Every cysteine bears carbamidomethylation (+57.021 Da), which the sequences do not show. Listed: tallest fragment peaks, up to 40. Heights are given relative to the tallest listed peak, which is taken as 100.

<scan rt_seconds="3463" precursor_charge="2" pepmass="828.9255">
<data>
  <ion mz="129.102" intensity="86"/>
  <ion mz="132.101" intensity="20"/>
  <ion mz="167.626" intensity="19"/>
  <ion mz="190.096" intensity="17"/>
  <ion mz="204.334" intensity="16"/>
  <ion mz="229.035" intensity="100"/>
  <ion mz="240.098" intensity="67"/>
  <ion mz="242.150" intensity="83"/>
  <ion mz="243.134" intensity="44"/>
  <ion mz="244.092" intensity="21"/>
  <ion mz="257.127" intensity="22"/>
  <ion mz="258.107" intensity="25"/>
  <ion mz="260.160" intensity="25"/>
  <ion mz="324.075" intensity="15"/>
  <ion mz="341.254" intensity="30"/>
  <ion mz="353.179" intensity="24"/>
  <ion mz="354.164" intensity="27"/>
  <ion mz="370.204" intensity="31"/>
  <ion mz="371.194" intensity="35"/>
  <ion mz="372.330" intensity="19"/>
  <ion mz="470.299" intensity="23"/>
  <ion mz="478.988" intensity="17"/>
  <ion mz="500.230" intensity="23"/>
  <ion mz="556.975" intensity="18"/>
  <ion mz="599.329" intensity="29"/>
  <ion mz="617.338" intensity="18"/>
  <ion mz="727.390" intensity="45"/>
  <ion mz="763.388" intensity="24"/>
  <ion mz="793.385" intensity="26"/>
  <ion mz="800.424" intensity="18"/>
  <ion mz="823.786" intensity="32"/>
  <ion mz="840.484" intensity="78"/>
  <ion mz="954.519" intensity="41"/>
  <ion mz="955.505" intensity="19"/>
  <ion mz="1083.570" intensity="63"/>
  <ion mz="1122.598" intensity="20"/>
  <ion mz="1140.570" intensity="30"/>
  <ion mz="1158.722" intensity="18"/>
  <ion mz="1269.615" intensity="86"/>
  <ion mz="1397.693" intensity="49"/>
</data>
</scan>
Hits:
1. KVLEEQINEGEQQL (confident, 99%)
Modified residues: none
Chemical formula: C70H117N19O27
Theoretical neutral mass: 1655.8366 Da
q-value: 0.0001
Taxon: Homo sapiens
Order not fixed by the main ion series: K1-L3
Identified fragments:
ion	m/z
y1	132.101
int. EQ-H2O	240.098
y2-H2O	242.150
y2-NH3	243.134
int. NE	244.092
int. EQ	258.107
y2	260.160
b3	341.254
y3-H2O	370.204
y3-NH3	371.194
b4	470.299
y4-NH3	500.230
b5	599.329
b6	727.390
b13 2+	763.388
b7	840.484
b8	954.519
b9	1083.570
b10-H2O	1122.598
b10	1140.570
b11	1269.615
b12	1397.693

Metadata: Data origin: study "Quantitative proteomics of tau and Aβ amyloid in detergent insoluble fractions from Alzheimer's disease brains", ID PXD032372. The biological material was derived from Homo sapiens. Sarkosyl-insoluble pellets from frontal cortex of Alzheimer's disease brains were analysed by quantitative proteomics to measure amyloid-beta and tau peptides and their modifications. All runs are from AD brains; there is no control group. Experimental condition: material: frontal cortex; clinical group: Alzheimer's disease. Protein digestion was performed with Lys-N. MS2 spectra: HCD, acquired on Orbitrap Eclipse.